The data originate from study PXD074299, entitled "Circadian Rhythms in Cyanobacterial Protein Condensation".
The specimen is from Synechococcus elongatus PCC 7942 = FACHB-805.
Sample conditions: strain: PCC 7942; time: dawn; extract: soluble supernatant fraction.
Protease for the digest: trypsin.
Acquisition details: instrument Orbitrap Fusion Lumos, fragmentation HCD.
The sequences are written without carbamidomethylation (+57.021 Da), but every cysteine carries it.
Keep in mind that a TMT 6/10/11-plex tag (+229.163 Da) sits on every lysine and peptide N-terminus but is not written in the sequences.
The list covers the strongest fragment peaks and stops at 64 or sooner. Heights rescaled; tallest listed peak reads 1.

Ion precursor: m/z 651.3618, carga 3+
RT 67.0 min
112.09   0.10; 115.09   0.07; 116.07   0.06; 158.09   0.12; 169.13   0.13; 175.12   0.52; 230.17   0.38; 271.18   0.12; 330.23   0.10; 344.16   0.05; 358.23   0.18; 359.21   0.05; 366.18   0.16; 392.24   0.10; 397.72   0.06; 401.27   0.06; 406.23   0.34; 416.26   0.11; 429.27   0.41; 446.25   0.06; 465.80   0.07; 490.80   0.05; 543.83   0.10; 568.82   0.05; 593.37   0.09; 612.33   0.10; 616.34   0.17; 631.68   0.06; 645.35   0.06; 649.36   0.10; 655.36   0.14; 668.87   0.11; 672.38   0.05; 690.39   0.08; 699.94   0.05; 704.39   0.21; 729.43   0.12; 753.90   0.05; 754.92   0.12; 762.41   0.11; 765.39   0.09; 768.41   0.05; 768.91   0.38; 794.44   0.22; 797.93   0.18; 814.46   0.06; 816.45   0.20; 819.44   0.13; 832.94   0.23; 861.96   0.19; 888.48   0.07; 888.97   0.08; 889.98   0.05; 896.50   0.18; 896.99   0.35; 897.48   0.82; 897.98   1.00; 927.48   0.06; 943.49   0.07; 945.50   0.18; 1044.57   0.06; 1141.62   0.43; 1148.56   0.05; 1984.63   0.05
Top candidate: QAPERPVESLAEQLR
Posterior probability: 99%
Modified residues: only the fixed ones
Chemical formula: C81[13C]4H143N24[15N]O27
Precursor error: -2.8 ppm
Backbone bonds with an ion: 13 of 14
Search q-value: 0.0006
Observed mass: 1951.064 Da
Labelled peaks: 112.09 -> imm(R-NH3); 158.09 -> y1-NH3; 175.12 -> y1; 230.17 -> tag ion; 271.18 -> y2-NH3; 330.23 -> a1; 358.23 -> b1; 397.72 -> b5-NH3^2+; 401.27 -> a2; 406.23 -> b5^2+; 416.26 -> y3; 429.27 -> b2; 446.25 -> b6-NH3^2+; 568.82 -> b8^2+; 612.33 -> b9^2+; 616.34 -> y5; 645.35 -> precursor-H2O^3+; 649.36 -> y11^2+; 655.36 -> b4; 668.87 -> b10^2+; 704.39 -> b11^2+; 729.43 -> y6; 753.90 -> y13-NH3^2+; 762.41 -> y13^2+; 768.91 -> b12^2+; 794.44 -> b5-NH3; 797.93 -> y14^2+; 816.45 -> y7; 832.94 -> b13^2+; 927.48 -> y8-H2O; 945.50 -> y8; 1044.57 -> y9; 1141.62 -> y10